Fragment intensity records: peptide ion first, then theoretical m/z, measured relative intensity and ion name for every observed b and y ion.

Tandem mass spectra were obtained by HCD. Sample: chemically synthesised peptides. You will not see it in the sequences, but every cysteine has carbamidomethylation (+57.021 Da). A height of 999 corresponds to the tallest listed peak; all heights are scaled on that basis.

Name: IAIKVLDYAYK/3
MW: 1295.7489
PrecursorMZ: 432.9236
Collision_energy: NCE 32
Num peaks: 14
147.113 300 y1
185.128 350 b2
310.176 549 y2
381.213 310 y3
500.279 500 y8²⁺
525.376 90 b5
544.277 450 y4
556.821 50 y9²⁺
592.340 140 y10²⁺
659.304 300 y5
753.487 20 b7
772.388 699 y6
871.456 999 y7
999.551 400 y8

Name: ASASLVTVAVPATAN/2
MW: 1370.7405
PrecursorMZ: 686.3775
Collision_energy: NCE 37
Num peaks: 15
133.061 999 y1
159.076 90 b2
204.098 250 y2
230.114 50 b3
305.146 120 y3
317.146 70 b4
376.183 30 y4
430.230 90 b5
473.235 729 y5
529.298 80 b6
572.304 70 y6
630.346 50 b7
729.414 60 b8
800.451 60 b9
899.520 40 b10

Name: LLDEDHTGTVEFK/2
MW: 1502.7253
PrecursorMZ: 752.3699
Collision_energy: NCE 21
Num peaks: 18
147.113 190 y1
227.175 190 b2
294.181 517 y2
342.202 121 b3
423.224 172 y3
581.772 207 y10²⁺
586.272 207 b5
639.286 999 y11²⁺
680.361 190 y6
695.828 207 y12²⁺
723.331 207 b6
781.409 258 y7
918.468 258 y8
1033.495 172 y9
1081.516 190 b10
1210.559 534 b11
1277.564 258 y11
1357.627 276 b12

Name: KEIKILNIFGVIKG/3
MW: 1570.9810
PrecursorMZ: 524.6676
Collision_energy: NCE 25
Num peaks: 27
204.134 566 y2
310.692 200 y6²⁺
317.218 167 y3
363.250 100 b6²⁺
367.234 33 y7²⁺
371.229 200 b3
416.287 67 y4
420.271 100 b7²⁺
473.308 732 y5
476.813 400 b8²⁺
499.324 67 b4
550.347 200 b9²⁺
578.858 133 b10²⁺
601.387 100 y11²⁺
612.408 100 b5
620.377 999 y6
628.392 666 b11²⁺
657.929 266 y12²⁺
684.934 433 b12²⁺
722.450 533 y13²⁺
725.492 67 b6
733.461 167 y7
839.535 100 b7
847.504 133 y8
952.619 67 b8
960.588 67 y9
1255.777 67 b11

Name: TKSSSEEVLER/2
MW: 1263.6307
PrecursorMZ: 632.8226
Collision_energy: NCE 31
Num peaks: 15
175.119 70 y1
230.150 360 b2
304.162 20 y2
317.182 80 b3
404.214 20 b4
417.246 40 y3
516.314 50 y4
582.299 170 y10²⁺
620.289 10 b6
645.357 60 y5
774.399 60 y6
848.400 20 b8
861.431 110 y7
948.463 230 y8
1035.495 999 y9

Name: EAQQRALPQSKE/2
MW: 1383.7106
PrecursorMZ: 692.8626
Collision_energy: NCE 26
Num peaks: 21
148.060 10 y1
276.155 160 y2
329.146 20 b3
342.675 20 b6²⁺
363.187 210 y3
399.217 10 b7²⁺
491.246 20 y4
555.289 10 b10²⁺
588.299 639 y5
592.823 20 y10²⁺
613.305 60 b5
628.341 90 y11²⁺
684.342 360 b6
701.383 30 y6
772.420 20 y7
797.426 999 b7
894.479 20 b8
928.521 10 y8
1022.538 200 b9
1056.580 20 y9
1109.570 140 b10

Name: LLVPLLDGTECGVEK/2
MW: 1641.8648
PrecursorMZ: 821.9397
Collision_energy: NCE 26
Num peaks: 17
147.113 20 y1
227.175 450 b2
276.155 20 y2
326.244 90 b3
423.297 20 b4
432.245 10 y4
536.381 20 b5
592.276 20 y5
649.465 20 b6
659.321 999 y12²⁺
708.856 210 y13²⁺
879.388 100 y8
994.415 160 y9
1107.499 160 y10
1220.583 40 y11
1317.635 569 y12
1416.704 30 y13

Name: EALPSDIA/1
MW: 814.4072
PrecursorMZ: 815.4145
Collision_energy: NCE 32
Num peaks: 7
201.087 290 b2
203.139 70 y2
314.171 90 b3
405.198 50 y4
502.251 999 y5
613.283 140 b6
615.335 120 y6